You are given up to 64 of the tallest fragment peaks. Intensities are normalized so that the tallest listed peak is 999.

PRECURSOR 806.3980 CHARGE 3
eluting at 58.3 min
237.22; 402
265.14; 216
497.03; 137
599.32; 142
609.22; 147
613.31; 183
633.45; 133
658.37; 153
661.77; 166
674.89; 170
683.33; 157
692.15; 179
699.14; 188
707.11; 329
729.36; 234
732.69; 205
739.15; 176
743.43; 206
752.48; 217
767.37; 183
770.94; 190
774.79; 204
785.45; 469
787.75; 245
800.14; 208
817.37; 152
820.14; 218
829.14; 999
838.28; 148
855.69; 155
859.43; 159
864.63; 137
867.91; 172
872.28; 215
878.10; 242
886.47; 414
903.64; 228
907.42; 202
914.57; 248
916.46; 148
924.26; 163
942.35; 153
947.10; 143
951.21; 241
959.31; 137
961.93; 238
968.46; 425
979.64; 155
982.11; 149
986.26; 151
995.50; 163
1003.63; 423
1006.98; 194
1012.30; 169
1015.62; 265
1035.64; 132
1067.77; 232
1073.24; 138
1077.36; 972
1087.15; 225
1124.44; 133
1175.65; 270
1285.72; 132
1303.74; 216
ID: TYFAYDPQKQC(+57.02)TEGDIVLLR (very strong)
Calculated monoisotopic mass: 2416.1733 Da; Precursor error: -0.5 ppm; Explained intensity: 41%; Bond coverage: 9 of 19; Protein's organism: Pogona vitticeps; Stretches of unproven order: T1-Y2, A4-Y5, P7-K9, G14-R20
Peaks accounted for:
- 237.22: a2
- 265.14: b2
- 743.43: b12-H2O^2+ or b6-H2O
- 752.48: b12^2+
- 785.45: y7
- 820.14: y14-H2O^2+
- 829.14: y14^2+
- 886.47: y15^2+
- 914.57: y8
- 968.46: b8-H2O or y16^2+
- 1003.63: y17^2+
- 1015.62: y9
- 1077.36: y18^2+
- 1175.65: y10
- 1285.72: y11-H2O
- 1303.74: y11

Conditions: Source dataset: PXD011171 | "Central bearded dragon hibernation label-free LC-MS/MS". Organism(s): Pogona vitticeps. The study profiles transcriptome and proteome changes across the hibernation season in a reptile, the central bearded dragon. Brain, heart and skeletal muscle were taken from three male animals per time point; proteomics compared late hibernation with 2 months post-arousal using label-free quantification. Digested with trypsin. The data come from Orbitrap Fusion Lumos. Expect fragment mass errors of up to 0.5 m/z.